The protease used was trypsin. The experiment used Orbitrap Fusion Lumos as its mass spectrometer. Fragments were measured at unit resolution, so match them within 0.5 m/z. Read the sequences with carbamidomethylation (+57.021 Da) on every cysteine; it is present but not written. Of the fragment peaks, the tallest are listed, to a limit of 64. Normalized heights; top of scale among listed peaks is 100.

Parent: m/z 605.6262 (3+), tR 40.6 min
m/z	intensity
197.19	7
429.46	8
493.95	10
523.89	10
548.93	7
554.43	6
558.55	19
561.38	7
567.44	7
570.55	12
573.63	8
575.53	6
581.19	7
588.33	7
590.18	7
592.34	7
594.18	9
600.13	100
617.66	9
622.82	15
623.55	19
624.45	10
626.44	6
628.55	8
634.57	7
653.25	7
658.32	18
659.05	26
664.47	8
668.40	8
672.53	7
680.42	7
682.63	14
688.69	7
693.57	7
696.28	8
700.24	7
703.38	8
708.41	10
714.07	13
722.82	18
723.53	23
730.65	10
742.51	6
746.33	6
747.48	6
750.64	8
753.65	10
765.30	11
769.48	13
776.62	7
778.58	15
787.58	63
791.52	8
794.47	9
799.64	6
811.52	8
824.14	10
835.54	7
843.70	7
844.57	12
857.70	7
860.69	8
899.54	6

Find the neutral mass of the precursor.
By the relation M = (m/z − 1.00728) × 3, M is 1813.857 Da.

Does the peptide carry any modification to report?
The answer is no.

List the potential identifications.
QLEEAEEEAQRANAAR
ID confidence: 99%

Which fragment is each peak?
429.46 y8++ | 493.95 y9++ | 558.55 y10++ | 622.82 y11++ | 658.32 y6+ or y12++ | 700.24 b6+ | 714.07 y13-H2O++ | 722.82 y13++ | 769.48 y7-NH3+ | 778.58 y14-H2O++ | 787.58 y14++

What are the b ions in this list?
b6.

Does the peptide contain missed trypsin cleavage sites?
It contains 1, located after R11.